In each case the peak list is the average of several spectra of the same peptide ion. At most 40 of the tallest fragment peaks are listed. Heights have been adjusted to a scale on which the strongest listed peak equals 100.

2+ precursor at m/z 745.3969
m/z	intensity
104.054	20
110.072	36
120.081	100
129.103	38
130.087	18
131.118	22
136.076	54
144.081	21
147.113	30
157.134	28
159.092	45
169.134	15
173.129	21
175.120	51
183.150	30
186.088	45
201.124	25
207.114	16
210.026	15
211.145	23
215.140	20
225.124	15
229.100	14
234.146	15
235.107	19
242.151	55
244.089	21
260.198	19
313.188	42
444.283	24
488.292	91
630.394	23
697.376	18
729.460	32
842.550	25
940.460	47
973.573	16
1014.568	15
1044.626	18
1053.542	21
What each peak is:
175.120,y1
186.088,b2
729.460,y7
842.550,y8
630.394,y6
104.054,M immonium
1044.626,y10
Possible sequences:
1) ANMEAMLVSLAIAR (99%)
PTMs: none | Monoisotopic mass: 1488.7793 Da | Share of listed intensity explained: 18% | Bonds covered: 6 of 13 | Species: Escherichia coli | Order not fixed by the main ion series: A1-N2, M3-E4, A5-M6, S9-A13

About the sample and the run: The sample was prepared from Escherichia coli. The data were collected using HCD fragmentation.